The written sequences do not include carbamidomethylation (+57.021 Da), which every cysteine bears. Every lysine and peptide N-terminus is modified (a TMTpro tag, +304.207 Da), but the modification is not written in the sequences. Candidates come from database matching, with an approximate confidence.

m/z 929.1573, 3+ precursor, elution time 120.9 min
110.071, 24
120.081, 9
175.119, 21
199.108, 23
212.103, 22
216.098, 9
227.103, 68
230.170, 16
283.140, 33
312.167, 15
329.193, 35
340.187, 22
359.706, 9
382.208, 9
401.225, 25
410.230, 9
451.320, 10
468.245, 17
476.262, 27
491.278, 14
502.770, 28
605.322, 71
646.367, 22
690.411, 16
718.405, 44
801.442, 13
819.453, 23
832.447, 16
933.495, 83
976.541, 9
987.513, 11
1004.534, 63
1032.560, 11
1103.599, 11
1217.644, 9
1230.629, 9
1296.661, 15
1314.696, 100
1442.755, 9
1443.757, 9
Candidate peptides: {"GENITNAPELQPNAVTWGIFPGR": 0.99}
Modifications: only the fixed ones | Precursor error: -0.7 ppm | Intensity explained: 86% | Backbone bonds with an ion: 17 of 22
What each peak is:
110.071, 24 (unassigned)
120.081, 9 (immonium F)
175.119, 21 (y1)
199.108, 23 (int PE-CO)
212.103, 22 (int PN)
216.098, 9 (int TN)
227.103, 68 (int PE)
230.170, 16 (unassigned)
283.140, 33 (int NAP)
312.167, 15 (y3-NH3)
329.193, 35 (y3)
340.187, 22 (int PEL)
359.706, 9 (unassigned)
382.208, 9 (int PNAV)
401.225, 25 (unassigned)
410.230, 9 (unassigned)
451.320, 10 (unassigned)
468.245, 17 (int PELQ)
476.262, 27 (y4)
491.278, 14 (b2)
502.770, 28 (unassigned)
605.322, 71 (b3)
646.367, 22 (y6)
690.411, 16 (a4)
718.405, 44 (b4)
801.442, 13 (b5-H2O)
819.453, 23 (b5)
832.447, 16 (y7)
933.495, 83 (b6)
976.541, 9 (a7)
987.513, 11 (b7-NH3)
1004.534, 63 (b7)
1032.560, 11 (y9)
1103.599, 11 (y10)
1217.644, 9 (y11)
1230.629, 9 (b9)
1296.661, 15 (unassigned)
1314.696, 100 (y12)
1442.755, 9 (y13)
1443.757, 9 (y13 iso1)

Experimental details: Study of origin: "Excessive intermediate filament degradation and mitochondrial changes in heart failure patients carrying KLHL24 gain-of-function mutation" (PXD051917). This one is from Homo sapiens. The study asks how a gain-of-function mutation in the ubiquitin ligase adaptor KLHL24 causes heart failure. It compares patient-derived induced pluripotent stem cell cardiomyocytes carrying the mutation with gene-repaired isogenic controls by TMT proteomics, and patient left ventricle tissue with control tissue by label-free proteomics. Digestion was done with trypsin. Instrument: Orbitrap Exploris 480; fragmentation: HCD.